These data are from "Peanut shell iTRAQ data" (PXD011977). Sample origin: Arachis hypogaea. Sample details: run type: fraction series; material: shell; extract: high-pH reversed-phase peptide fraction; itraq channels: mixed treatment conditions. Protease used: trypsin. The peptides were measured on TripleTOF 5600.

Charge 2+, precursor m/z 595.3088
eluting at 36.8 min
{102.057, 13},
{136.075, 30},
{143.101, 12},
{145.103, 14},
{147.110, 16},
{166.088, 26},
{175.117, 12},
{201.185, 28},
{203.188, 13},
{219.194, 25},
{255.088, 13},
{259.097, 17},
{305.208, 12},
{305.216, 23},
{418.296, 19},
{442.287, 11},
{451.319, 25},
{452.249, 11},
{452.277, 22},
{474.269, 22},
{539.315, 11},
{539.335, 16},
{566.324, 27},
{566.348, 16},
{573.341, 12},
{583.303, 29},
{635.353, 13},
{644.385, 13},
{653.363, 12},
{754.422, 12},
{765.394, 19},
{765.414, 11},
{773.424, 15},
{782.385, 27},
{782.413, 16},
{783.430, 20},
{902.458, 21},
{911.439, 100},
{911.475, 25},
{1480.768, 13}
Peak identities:
mz,ion
166.088,y1 +F
452.277,b1 +[iTRAQ8plex]-F
566.324,b2 +N
653.363,b3 +S
782.385,b4 +E
911.439,b5 +E
635.353,b3-H2O
Match: [iTRAQ8plex]-FNSEELF
Certainty: almost certain, 99%
Modifications: an iTRAQ 8-plex tag on the N-terminus | Chemical formula: C48[13C]7H80N11[15N]O17 | Explained intensity: 29% | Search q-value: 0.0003 | Neutral mass: 1188.603 Da | Residues the ladder does not order: none